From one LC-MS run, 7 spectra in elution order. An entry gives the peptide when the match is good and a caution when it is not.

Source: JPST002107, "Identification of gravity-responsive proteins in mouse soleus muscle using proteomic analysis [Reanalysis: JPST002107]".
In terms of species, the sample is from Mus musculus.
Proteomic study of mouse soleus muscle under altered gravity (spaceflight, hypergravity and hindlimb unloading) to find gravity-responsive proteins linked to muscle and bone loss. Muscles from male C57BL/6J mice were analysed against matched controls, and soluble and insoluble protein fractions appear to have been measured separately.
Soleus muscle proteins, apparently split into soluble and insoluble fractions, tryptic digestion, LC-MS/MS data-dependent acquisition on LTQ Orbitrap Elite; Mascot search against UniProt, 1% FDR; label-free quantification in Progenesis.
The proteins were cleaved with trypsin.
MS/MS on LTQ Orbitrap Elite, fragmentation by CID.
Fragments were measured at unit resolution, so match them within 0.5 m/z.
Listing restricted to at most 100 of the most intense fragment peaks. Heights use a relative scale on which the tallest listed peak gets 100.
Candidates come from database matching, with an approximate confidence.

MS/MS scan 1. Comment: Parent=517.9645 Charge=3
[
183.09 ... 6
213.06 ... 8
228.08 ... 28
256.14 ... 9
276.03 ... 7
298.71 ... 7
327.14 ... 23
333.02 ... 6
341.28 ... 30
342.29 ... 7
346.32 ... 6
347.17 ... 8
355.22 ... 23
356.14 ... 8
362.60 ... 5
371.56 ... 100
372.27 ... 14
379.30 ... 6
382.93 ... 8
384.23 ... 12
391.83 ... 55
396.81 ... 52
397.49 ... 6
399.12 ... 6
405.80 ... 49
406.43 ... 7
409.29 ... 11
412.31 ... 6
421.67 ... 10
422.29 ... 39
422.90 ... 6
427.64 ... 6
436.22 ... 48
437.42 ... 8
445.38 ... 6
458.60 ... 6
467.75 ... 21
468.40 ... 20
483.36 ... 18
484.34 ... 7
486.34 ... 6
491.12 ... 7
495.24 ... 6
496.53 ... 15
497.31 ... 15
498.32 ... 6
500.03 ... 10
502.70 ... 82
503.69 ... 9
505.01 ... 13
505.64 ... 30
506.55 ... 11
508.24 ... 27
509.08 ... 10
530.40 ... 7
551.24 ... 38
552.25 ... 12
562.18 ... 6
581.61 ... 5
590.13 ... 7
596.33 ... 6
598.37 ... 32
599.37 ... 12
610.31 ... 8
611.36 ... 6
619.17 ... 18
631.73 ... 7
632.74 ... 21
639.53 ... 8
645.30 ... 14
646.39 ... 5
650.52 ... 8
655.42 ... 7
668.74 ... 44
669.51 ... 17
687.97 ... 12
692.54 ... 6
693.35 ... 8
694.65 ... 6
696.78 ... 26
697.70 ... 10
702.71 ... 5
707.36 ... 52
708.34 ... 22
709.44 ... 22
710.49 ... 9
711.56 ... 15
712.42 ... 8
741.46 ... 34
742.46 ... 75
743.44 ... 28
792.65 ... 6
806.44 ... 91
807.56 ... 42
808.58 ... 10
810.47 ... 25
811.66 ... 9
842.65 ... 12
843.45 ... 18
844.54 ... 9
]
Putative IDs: unidentified

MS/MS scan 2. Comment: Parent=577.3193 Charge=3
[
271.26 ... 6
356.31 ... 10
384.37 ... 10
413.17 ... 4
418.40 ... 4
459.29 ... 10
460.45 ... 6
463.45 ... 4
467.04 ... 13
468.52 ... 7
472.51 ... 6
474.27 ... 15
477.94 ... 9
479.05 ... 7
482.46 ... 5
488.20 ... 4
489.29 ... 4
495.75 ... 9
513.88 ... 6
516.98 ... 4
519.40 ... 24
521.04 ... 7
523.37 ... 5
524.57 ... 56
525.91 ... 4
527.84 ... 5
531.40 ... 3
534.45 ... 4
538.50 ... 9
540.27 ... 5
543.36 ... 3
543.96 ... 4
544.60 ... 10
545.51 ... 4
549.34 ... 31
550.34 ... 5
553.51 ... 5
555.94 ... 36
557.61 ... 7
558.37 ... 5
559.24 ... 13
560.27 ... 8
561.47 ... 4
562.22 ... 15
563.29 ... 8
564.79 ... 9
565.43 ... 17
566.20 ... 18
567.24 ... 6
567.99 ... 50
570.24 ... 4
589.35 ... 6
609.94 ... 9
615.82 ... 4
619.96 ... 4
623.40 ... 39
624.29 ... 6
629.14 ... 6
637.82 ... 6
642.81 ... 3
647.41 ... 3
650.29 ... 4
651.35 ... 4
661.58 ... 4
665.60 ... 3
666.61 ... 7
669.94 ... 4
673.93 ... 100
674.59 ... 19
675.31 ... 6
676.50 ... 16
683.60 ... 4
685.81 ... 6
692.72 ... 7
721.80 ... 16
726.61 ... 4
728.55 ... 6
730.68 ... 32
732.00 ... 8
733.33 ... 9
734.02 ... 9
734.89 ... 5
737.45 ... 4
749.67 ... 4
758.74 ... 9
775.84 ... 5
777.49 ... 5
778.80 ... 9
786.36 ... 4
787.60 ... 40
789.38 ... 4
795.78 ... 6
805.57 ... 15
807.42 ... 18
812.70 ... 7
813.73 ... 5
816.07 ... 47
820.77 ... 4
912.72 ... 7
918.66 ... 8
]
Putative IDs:
1. VGNLTVVGK[Carbamidomethyl]ESDSVLR (confidence 70%)
Peak identities:
ion	m/z
a4	356.31
b4	384.37
y4	474.27
y8(2+)	495.75
y9(2+)	524.57
y15(3+)	544.60
y5	589.35
y11(2+)	623.40
y12(2+)	673.93
y6	676.50
b7	683.60
y13(2+)	730.68
b15(2+) or y14-H2O(2+)	778.80
y14(2+)	787.60
y7	805.57
y15(2+)	816.07

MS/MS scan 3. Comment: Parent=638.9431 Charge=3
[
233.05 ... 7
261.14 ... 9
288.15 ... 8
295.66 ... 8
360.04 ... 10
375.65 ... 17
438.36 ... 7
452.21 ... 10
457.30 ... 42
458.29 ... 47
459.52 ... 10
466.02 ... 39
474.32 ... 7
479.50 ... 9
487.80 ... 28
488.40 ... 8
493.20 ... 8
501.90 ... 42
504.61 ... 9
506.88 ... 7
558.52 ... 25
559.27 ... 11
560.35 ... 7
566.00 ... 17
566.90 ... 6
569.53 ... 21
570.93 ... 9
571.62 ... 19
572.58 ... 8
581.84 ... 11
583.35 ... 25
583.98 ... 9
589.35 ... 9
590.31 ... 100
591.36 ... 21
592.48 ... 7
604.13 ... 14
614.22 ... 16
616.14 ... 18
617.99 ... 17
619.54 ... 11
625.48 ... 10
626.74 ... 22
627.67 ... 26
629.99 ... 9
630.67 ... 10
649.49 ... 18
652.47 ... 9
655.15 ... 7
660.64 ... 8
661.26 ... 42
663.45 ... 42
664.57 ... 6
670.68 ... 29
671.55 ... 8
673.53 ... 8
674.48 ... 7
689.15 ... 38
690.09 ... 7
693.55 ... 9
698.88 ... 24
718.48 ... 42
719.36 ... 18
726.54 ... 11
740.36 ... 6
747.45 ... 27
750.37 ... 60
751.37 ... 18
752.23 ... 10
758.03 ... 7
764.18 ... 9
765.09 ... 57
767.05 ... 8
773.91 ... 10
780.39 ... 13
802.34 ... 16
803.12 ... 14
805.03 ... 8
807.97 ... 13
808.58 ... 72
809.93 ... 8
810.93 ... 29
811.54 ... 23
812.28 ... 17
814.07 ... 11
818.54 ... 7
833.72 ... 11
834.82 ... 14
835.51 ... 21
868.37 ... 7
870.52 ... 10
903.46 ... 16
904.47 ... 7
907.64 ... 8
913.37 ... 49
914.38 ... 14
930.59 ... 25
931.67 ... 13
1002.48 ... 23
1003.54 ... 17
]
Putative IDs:
1. FVFHN[Deamidated]EQVYC[Carbamidomethyl]PDC[Carbamidomethyl]AK (confidence 55%)
2. FVFHNEQ[Deamidated]VYC[Carbamidomethyl]PDC[Carbamidomethyl]AK (confidence 45%)
Too few site-determining ions to place the modification firmly.
Protein: Four and a half LIM domains protein 1 (Fhl1, P97447); Residues: 264-278; Organism: Mus musculus
Peak identities (best match):
ion	m/z
b7(2+)	452.21
y7(2+)	457.30
y4	493.20
b8(2+)	501.90
y8(2+)	506.88
y9(2+)	570.93
b9(2+)	583.35
y5	590.31
y5+i	591.36
b10(2+)	663.45
y6	750.37
y6+i	751.37
y13(2+)	834.82
b7	903.46
b7+i	904.47
y7	913.37
y7+i	914.38
b8	1002.48
b8+i	1003.54

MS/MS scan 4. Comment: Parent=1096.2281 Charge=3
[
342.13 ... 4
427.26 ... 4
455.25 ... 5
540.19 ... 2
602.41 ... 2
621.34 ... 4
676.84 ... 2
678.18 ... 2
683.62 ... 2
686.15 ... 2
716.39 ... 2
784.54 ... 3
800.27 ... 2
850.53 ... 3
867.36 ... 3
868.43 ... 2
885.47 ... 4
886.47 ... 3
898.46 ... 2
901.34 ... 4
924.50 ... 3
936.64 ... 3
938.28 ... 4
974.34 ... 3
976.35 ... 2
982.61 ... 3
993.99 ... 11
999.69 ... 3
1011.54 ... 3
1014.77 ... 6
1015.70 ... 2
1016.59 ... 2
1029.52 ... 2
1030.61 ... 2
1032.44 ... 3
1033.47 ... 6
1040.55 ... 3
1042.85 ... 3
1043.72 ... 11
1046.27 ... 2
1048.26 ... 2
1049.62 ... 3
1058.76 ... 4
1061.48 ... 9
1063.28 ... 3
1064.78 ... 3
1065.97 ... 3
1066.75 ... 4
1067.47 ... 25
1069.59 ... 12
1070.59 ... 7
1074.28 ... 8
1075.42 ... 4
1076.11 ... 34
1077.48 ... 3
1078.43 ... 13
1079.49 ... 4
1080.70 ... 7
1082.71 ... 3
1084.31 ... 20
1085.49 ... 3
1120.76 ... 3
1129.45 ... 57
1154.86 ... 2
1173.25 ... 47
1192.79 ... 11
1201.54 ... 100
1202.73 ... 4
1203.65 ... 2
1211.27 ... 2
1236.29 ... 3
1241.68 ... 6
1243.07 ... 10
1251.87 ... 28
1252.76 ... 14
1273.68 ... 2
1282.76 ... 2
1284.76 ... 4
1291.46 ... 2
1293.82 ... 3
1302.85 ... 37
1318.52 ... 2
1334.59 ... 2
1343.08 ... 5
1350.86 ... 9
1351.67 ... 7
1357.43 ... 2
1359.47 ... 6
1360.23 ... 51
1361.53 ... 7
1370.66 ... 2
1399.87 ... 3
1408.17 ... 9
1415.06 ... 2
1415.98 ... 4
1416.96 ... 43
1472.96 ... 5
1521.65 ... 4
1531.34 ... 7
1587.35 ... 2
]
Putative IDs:
1. IIDIIDTTGSGDVN[Deamidated]TATEVEPKDGEIIGLSGR (confidence 70%)
Peak identities:
ion	m/z
b3	342.13
b4	455.25
y6	602.41
b7	784.54
y16(2+)	850.53
b8	885.47
b8+i	886.47
b9-H2O	924.50
y18(2+)	936.64
y19(2+)	993.99
b10-H2O	1011.54
b10	1029.52
y20(2+)	1043.72
b11-NH3	1069.59
b11-NH3+i	1070.59
y22(2+)	1129.45
y23(2+)	1173.25
y24-H2O(2+)	1192.79
b12 or y24(2+)	1201.54
y12	1241.68
y25-H2O(2+)	1243.07
y25(2+)	1251.87
y26(2+)	1302.85
y27(2+)	1360.23
y13	1370.66
b27(2+)	1399.87
y28-NH3(2+) or y28-H2O(2+)	1408.17
y28(2+)	1416.96
y31(2+)	1587.35

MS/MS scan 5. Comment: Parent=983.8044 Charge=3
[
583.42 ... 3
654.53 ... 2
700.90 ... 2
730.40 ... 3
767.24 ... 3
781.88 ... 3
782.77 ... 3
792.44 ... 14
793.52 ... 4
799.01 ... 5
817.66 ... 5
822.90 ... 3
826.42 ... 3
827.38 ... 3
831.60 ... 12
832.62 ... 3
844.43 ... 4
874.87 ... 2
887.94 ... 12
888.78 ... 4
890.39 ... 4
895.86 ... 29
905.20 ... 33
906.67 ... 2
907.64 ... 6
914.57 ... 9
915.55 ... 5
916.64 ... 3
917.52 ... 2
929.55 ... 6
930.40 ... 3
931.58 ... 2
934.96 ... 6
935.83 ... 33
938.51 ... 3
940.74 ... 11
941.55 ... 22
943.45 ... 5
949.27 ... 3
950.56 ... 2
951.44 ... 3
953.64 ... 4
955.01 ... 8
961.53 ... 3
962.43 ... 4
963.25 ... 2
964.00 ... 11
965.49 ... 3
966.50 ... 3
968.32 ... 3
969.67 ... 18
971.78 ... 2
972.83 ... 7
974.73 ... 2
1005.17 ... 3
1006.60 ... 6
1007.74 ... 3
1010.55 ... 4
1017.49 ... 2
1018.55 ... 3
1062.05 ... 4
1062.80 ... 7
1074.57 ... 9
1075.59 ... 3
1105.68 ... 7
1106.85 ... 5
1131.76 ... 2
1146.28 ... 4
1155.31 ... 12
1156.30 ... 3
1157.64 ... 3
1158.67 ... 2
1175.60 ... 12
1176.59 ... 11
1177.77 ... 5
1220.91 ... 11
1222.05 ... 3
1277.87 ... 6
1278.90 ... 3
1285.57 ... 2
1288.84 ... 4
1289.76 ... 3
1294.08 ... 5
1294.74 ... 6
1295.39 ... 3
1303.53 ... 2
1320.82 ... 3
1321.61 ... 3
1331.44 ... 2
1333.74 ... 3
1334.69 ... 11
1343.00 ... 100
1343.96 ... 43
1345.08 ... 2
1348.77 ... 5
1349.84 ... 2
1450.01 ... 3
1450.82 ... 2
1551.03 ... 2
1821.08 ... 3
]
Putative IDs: no peptide assigned

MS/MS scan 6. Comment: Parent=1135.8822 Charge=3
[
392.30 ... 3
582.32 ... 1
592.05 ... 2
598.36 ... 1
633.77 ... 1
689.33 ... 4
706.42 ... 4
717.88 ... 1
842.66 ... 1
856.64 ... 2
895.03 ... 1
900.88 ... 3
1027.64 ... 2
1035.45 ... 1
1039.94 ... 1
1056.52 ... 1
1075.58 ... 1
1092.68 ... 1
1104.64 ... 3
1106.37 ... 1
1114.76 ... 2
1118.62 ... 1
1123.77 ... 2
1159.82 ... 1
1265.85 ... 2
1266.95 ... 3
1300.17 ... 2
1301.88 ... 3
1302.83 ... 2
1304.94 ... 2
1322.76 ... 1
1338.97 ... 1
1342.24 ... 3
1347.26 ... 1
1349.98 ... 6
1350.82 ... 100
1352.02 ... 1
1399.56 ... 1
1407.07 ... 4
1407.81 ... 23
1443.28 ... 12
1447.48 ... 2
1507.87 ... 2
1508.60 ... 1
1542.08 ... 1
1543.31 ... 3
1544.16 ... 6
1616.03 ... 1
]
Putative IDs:
1. C[Carbamidomethyl]C[Carbamidomethyl]AEANPPAC[Carbamidomethyl]YGTVLAEFQPLVEEPKN[Deamidated]LVK (confidence 60%)
2. C[Carbamidomethyl]C[Carbamidomethyl]AEANPPAC[Carbamidomethyl]YGTVLAEFQ[Deamidated]PLVEEPKNLVK (confidence 15%)
Too few site-determining ions to place the modification firmly.
Peak identities (best match):
ion	m/z
b3	392.30
b6-NH3	689.33
b6	706.42
y11	1266.95
y24(2+)	1350.82
y25(2+)	1407.81
y26(2+)	1443.28
y27(2+)	1507.87
y28(2+)	1543.31

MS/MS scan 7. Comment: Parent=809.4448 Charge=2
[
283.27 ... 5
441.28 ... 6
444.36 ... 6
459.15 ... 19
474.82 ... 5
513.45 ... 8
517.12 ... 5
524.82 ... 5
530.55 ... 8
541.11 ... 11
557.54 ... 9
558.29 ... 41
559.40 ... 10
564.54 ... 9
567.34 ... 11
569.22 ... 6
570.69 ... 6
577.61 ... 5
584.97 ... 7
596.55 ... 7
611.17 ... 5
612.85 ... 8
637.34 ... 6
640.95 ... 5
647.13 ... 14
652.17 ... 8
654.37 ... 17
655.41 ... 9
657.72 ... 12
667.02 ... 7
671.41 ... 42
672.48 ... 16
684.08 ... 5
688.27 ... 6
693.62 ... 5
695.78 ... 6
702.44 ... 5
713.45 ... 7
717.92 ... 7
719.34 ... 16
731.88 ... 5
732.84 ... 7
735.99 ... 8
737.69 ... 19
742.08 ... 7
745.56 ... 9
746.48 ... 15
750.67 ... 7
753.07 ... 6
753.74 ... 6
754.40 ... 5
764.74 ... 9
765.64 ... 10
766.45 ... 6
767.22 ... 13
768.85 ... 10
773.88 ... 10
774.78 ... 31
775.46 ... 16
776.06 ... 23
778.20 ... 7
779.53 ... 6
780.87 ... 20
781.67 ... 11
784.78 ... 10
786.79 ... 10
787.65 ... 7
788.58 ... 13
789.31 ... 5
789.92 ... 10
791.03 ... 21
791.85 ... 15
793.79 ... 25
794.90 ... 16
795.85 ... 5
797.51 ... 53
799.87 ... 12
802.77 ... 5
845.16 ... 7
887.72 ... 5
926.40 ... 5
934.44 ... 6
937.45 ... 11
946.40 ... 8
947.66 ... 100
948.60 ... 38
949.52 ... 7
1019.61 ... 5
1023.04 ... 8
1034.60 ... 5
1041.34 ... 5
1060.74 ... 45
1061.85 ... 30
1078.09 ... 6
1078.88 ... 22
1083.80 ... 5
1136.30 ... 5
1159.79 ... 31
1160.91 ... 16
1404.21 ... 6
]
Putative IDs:
1. [Carbamidomethyl]-SAGWVIPIGLLFC[Carbamidomethyl]K (confidence 35%)
Peak identities:
ion	m/z
b4-H2O	441.28
b4	459.15
b5	558.29
b5+i	559.40
y4	567.34
b6-NH3	654.37
b6-NH3+i	655.41
b6	671.41
b6+i	672.48
y13(2+) or y6	737.69
y8	947.66
y8+i	948.60
y9	1060.74
y9+i	1061.85
y10	1159.79
y10+i	1160.91